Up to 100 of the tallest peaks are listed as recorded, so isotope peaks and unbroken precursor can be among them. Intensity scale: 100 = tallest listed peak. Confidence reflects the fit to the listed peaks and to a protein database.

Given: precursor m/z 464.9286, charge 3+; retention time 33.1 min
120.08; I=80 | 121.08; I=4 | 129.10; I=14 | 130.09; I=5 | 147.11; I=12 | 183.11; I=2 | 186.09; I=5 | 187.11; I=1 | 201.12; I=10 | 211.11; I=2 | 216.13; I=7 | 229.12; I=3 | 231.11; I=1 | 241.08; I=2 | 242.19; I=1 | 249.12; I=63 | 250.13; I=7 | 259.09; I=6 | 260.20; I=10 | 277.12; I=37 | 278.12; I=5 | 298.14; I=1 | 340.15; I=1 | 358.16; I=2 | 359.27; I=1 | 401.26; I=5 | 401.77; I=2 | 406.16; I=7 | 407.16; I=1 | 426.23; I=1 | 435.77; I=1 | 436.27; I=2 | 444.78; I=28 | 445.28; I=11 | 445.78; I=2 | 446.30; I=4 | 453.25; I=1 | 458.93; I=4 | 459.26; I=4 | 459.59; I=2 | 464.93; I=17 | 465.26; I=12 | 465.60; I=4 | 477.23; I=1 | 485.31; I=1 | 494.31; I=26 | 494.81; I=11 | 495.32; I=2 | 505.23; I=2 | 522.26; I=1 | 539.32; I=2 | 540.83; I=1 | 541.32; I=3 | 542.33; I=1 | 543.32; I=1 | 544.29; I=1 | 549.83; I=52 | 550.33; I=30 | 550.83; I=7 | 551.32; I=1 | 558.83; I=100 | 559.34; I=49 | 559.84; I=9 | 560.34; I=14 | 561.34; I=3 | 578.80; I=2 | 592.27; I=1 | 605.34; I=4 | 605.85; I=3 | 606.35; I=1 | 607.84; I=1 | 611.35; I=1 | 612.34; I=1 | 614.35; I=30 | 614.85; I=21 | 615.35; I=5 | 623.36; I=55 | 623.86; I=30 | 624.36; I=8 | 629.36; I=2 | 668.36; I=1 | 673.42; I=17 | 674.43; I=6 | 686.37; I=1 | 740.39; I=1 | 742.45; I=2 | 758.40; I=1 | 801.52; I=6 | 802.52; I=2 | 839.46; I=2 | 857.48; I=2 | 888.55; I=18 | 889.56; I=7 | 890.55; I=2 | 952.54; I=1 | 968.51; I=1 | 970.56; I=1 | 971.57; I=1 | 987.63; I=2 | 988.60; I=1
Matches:
  FEEVSKINSVLK (confident)
Mods: none | Elemental formula: C63H105N15O20 | Precursor mass error: -1.5 ppm | Bond coverage: 10 of 11 | Stretches of unproven order: I7-N8
Marked peaks: 558.83 (y10++); 120.08 (imm(F)); 249.12 (a2); 623.36 (y11++); 549.83 (y10-H2O++); 559.34 (y10++ isotope); 277.12 (b2); 614.35 (y11-H2O++); 623.86 (y11++ isotope); 550.33 (y10-H2O++ isotope); 444.78 (y8++); 494.31 (y9++); 614.85 (y11-H2O++ isotope); 888.55 (y8); 673.42 (y6); 464.93 (p+++); 129.10 (y1-H2O); 147.11 (y1); 465.26 (p+++ isotope); 445.28 (y8++ isotope); 494.81 (y9++ isotope); 260.20 (y2); 201.12 (int EV-CO); 559.84 (y10++ 2nd isotope); 624.36 (y11++ 2nd isotope); 250.13 (a2 isotope); 550.83 (y10-H2O++ 2nd isotope); 406.16 (b3); 216.13 (int SK); 889.56 (y8 isotope); 801.52 (y7); 259.09 (int EE); 674.43 (y6 isotope); 615.35 (y11-H2O++ 2nd isotope); 401.26 (y7++); 278.12 (b2 isotope); 130.09 (y1-NH3); 121.08 (imm(F) isotope); 465.60 (p+++ 2nd isotope); 458.93 (p-H2O+++); 446.30 (y4); 459.26 (p-H2O+++ isotope); 229.12 (int EV); 495.32 (y9++ 2nd isotope); 401.77 (y7++ isotope); 459.59 (p-H2O+++ 2nd isotope); 802.52 (y7 isotope); 241.08 (int EE-H2O); 445.78 (y8++ 2nd isotope); 211.11 (int EV-H2O); 505.23 (b4); 436.27 (y8-NH3++); 358.16 (int EEV); 890.55 (y8 2nd isotope); 242.19 (y2-H2O); 340.15 (int EEV-H2O); 407.16 (b3 isotope); 435.77 (y8-H2O++); 485.31 (y9-H2O++); 359.27 (y3); 477.23 (a4); 187.11 (int VS); 592.27 (b5)

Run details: Fragmentation: HCD. These are synthetic peptides, not a digest.